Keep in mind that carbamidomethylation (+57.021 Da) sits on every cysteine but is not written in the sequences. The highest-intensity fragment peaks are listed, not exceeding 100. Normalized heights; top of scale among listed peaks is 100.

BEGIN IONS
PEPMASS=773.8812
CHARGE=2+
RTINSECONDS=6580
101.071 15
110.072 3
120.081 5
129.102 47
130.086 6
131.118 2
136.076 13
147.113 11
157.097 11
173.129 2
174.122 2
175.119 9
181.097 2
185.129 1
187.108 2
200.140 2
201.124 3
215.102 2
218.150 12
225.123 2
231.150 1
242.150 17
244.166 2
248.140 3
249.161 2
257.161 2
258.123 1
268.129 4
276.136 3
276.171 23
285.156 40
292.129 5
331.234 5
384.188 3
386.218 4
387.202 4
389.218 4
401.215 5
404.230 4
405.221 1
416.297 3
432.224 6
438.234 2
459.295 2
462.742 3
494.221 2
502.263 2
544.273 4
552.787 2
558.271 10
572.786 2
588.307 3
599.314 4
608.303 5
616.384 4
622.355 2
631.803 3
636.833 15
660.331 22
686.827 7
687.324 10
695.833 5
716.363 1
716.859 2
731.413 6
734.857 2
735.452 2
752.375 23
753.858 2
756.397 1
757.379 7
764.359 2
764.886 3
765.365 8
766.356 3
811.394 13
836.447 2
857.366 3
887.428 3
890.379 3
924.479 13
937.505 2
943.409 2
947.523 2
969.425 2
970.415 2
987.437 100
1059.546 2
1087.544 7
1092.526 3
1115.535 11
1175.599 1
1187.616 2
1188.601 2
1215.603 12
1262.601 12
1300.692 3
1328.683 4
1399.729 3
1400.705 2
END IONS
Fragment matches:
- y1 +R, 175.119
- y3 +PE, 401.215
- y4 +T, 502.263
- y6 +GT, 660.331
- y8 +DD, 890.379
- y9 +P, 987.437
- y9(2+), 494.221
- y10 +K, 1115.535
- y10(2+), 558.271
- y11 +F, 1262.601
- y11(2+), 631.803
- y12(2+) +Q, 695.833
- b1 +[Carbamyl]-I, 157.097
- b2 +Q, 285.156
- b3 +F, 432.224
- b7, 887.428
- b12(2+), 686.827
- y3-17, 384.188
- y9-18, 969.425
- y9-17, 970.415
- y12-17(2+), 687.324
- b2-17, 268.129
- a1, 129.102
- a2, 257.161
- a3, 404.230
- prec-17(2+), 765.365
- internal-QF-28, 248.140
- internal-QF, 276.136
- internal-FK, 276.171
- imm(Q), 101.071
- imm(F), 120.081
Likeliest peptide: [Carbamyl]-IQFKPDDGTTPER
Reliability: 99%
Alternatives: none
Intensity explained: 57%
Cleavages seen: 9 of 12
Observed mass: 1545.748 Da
Order taken from the database: G8-T9, P11-E12

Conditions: The sample was taken from Homo sapiens. Sample details: material: cell line; strain: SNU119. Digestion was done with trypsin. Fragmentation was done with HCD.